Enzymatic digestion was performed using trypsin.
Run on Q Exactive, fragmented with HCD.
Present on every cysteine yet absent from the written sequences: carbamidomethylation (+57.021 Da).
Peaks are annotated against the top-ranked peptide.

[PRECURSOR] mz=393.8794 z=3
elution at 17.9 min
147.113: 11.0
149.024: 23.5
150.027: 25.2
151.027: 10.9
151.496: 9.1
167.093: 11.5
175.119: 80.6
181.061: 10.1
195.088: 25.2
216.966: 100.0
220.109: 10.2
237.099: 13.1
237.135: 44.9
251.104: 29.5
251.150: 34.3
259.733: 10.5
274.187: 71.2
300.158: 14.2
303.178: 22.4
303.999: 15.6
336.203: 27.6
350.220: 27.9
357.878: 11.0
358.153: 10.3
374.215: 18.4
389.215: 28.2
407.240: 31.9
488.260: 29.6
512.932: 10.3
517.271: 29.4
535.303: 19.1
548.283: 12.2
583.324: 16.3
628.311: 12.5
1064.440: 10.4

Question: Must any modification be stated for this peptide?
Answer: Modifications to report: none.

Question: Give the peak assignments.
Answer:
175.119	y_1 +R
274.187	y_2 +V
389.215	y_3 +D
517.271	y_4 +Q
237.135	b_2 +VH
336.203	b_3 +V
407.240	b_4 +A
535.303	b_5 +Q
628.311	y_5-NH3

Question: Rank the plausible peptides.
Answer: VHVAQQQDVR (prob. 0.99)